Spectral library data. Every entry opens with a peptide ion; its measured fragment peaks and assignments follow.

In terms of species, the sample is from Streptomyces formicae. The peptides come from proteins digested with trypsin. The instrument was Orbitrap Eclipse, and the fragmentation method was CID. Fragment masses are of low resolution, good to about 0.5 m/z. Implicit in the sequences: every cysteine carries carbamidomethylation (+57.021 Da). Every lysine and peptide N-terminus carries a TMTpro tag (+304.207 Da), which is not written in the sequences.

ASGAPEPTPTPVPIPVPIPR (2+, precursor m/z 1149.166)
376.3	7	b1
463.3	4	b2
482.3	6	y4
483.3	2	y4 iso1
520.4	10	b3
563.4	11	a4 or y5-H2O
564.3	3	?
591.4	36	b4
592.4	11	b4 iso1
678.4	13	y6
679.4	6	y6 iso1
789.4	3	a6
817.5	26	b6
818.4	13	b6 iso1
854.5	3	?
888.6	17	y8
889.6	16	?
962.0	2	?
1002.5	6	?
1015.6	12	b8
1016.5	8	b8 iso1
1027.5	4	?
1028.6	20	?
1029.5	2	?
1084.7	10	y10 or a9
1085.7	10	?
1086.8	3	?
1097.0	5	?
1101.9	2	?
1117.5	4	?
1118.0	4	?
1118.6	2	?
1127.7	12	?
1128.2	3	?
1131.7	10	?
1213.6	4	b10
1214.6	5	?
1282.8	15	y12
1283.8	27	?
1284.8	3	?
1382.7	2	?
1384.8	3	?
1409.8	10	b12
1410.8	13	?
1463.9	3	y14-NH3
1480.9	22	y14
1481.9	60	?
1482.8	11	?
1592.9	3	y15-NH3
1610.9	3	?
1619.9	6	b14
1620.9	13	?
1664.0	2	?
1690.0	3	y16-NH3
1707.0	27	y16
1708.0	100	?
1709.0	21	?
1779.0	5	?
1816.0	3	b16
1817.0	9	y18-H2O
1817.9	2	?
1836.0	9	?
1923.0	18	?
1924.0	4	?
Est. probability: 0.99